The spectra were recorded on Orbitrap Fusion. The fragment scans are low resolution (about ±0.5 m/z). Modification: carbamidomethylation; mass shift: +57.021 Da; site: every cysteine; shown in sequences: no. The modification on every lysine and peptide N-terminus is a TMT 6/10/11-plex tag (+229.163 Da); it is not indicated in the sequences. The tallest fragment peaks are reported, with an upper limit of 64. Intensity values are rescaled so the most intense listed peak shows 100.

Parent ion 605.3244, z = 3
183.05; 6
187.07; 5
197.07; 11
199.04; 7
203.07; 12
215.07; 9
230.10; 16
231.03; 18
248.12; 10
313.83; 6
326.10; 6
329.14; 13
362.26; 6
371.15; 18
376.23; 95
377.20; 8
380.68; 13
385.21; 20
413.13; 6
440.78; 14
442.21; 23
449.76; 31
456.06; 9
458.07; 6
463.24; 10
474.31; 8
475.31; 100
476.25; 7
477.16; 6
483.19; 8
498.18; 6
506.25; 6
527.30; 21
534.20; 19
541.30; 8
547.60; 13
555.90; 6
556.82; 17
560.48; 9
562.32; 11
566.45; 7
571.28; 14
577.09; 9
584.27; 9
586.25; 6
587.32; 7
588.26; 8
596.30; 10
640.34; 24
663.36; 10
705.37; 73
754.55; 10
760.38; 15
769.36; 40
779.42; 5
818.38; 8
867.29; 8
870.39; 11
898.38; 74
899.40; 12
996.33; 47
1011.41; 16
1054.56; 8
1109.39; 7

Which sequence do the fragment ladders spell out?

The precursor, m/z 605.3244 with charge state 3+, has neutral mass 1812.951 Da.

y-ion series, C-terminus onward, starting at 19.018 (water plus a proton):
y1 376.23: +357.21 = K(+229.16)
y2 475.31: +99.08 = V
y4 705.37: +230.06 = possibly D + D, or E + T, or M + V
y5 818.38: +113.01 = L/I
MH+ exceeds the last y ion by 995.58, corresponding to a gap, left open

b fragments, read from the N-terminus, starting with one proton (1.007):
b1 329.14: +328.13 = V with the terminal +229.16
b2 442.21: +113.07 = L/I
b3 571.28: +129.07 = E
b 867.29: +296.01 = a gap, left open
b 996.33: +129.04 = E
b 1109.39: +113.06 = L/I

The steps fix VLE[296.01]EL[230.06]VK, where a mass stands for residues that they leave open. L stands for leucine or isoleucine, which have the same mass.

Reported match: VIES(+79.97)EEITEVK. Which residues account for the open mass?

296.01 = S(+79.97)E (calculated 296.041)
230.06 = TE (calculated 230.090)
Calculated mass 1812.953 Da; observed 1812.951 Da.

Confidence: 99%
Peaks accounted for: y_2 = 475.31 | y_1 = 376.23 | b_6-H3PO4 = 898.38 | y_4 = 705.37 | b_6 = 996.33 | b_5-H3PO4 = 769.36 | b_6-H3PO4++ = 449.76 | b_4-H3PO4 = 640.34 | b_2 = 442.21 | b_5-H3PO4++ = 385.21 | b_8-H3PO4++ = 556.82 | b_7-H3PO4 = 1011.41 | b_3 = 571.28 | b_1 = 329.14 | b_6-H3PO4 13C = 899.40 | y_5 = 818.38 | b_5 = 867.29 | y_1 13C = 377.20 | y_6++ = 474.31 | y_3-NH3 = 587.32 | b_7 = 1109.39 | y_2 13C = 476.25 | y_3-H2O = 586.25 | b_7-H3PO4++ = 506.25